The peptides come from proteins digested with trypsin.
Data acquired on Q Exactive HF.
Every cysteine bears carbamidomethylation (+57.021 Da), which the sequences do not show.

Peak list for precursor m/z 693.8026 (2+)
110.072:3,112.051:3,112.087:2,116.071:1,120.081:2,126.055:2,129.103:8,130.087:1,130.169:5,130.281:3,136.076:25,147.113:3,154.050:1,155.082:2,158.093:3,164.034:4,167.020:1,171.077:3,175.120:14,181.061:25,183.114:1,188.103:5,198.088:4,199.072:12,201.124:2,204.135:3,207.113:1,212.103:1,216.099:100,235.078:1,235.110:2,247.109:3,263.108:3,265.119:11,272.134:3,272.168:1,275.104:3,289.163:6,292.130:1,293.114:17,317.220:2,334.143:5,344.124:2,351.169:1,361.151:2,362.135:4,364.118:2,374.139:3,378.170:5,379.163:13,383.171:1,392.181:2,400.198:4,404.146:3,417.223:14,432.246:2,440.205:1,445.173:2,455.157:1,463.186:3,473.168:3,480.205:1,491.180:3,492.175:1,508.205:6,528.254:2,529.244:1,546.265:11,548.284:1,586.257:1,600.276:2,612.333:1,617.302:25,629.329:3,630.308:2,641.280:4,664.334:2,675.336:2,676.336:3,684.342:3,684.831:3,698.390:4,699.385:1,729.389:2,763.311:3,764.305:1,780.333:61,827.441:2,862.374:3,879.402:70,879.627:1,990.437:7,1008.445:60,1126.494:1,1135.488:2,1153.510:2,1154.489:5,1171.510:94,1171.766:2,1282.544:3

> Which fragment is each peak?
175.120 [y1]; 289.163 [y2]; 417.223 [y3]; 546.265 [y4]; 617.302 [y5]; 780.333 [y6]; 879.402 [y7]; 440.205 [y7++]; 1008.445 [y8]; 1171.510 [y9]; 586.257 [y9++]; 216.099 [b2]; 379.163 [b3]; 508.205 [b4]; 158.093 [y1-NH3]; 272.134 [y2-NH3]; 400.198 [y3-NH3]; 528.254 [y4-H2O]; 600.276 [y5-NH3]; 763.311 [y6-NH3]; 862.374 [y7-NH3]; 990.437 [y8-H2O]; 1154.489 [y9-NH3]; 1282.544 [y10-NH3]; 641.280 [y10-H2O++]; 198.088 [b2-H2O]; 199.072 [b2-NH3]; 361.151 [b3-H2O]; 362.135 [b3-NH3]; 491.180 [b4-NH3]; 188.103 [a2]; 351.169 [a3]; 235.078 [M[Dioxidation]A internal]; 235.110 [VM[Dioxidation]-CO internal]; 263.108 [VM[Dioxidation] internal]; 265.119 [YE-CO internal]; 275.104 [YE-H2O internal]; 292.130 [QY internal]; 293.114 [YE internal]; 334.143 [VM[Dioxidation]A internal]; 364.118 [M[Dioxidation]AE internal]; 392.181 [YEV internal]; 463.186 [EVM[Dioxidation]A internal]; 492.175 [M[Dioxidation]AEQ internal]; 112.087 [immonium R-NH3]; 136.076 [immonium Y]

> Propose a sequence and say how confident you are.
SQYEVM[Dioxidation]AEQNR
Est. probability: 0.90

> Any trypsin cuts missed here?
The peptide contains none.

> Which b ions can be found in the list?
b2, b3 and b4.

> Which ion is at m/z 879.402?
The peak at m/z 879.402 belongs to y7, i.e. the last 7 residues (VMAEQNR), charge 1+.

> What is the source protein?
Keratin, type I cytoskeletal 19 (KRT19, P08727), residues 254 to 264.